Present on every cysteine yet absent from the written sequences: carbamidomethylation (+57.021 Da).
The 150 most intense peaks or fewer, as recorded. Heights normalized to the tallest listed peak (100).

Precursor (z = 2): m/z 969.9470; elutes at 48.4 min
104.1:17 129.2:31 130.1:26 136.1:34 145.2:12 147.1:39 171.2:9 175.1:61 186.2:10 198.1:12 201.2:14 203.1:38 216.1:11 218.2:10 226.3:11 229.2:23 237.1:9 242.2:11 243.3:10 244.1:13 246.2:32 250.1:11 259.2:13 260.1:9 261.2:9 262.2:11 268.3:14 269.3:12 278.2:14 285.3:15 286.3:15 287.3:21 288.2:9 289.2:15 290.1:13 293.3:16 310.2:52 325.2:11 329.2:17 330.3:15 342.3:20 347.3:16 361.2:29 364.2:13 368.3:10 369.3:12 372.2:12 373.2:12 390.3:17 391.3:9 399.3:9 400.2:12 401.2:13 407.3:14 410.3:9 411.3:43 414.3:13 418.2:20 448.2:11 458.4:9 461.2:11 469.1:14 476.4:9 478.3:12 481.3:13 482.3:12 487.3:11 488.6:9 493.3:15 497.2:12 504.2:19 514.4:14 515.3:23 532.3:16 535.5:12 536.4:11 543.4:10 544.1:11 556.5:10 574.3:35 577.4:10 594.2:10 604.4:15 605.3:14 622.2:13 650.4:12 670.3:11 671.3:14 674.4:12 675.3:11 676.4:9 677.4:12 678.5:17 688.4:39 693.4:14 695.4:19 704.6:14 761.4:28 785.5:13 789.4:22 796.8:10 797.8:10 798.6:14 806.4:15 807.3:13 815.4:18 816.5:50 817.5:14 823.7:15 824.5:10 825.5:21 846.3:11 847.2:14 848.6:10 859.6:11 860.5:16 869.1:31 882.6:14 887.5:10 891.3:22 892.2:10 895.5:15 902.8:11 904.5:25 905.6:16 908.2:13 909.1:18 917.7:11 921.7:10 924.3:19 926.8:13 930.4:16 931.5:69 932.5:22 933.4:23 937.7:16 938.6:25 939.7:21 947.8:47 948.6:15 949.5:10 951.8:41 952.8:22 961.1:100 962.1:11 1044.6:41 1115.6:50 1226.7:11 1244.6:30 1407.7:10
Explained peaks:
mz,ion
147.1,y1
310.2,y2
411.3,y3
574.3,y4
688.4,y5
816.5,y6
931.5,y7
1044.6,y8
1115.6,y9
1244.6,y10
1407.7,y11
869.1,y15 2+
203.1,b2
347.3,b4
418.2,b5
532.3,b6
695.4,b7
129.2,y1-H2O
671.3,y5-NH3
329.2,b4-H2O
400.2,b5-H2O
515.3,b6-NH3
677.4,b7-H2O
175.1,a2
262.2,a3
961.1,precursor-H2O 2+
136.1,Imm-Y
817.5,y6 iso1
932.5,y7 iso1
ID: MASGANYEAIDKNYTYK - 50% or MASGANYEALDKNYTYK - 50%
Neutral mass: 1937.879 Da

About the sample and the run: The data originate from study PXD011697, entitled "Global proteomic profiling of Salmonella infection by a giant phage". Conditions of this sample: organism: Salmonella enterica serovar Typhimurium; material: cells; medium: M9CA medium with glucose. Digestion enzyme: trypsin. The experiment used Orbitrap Fusion Lumos as its mass spectrometer. MS2 resolution: low (0.5 m/z tolerance).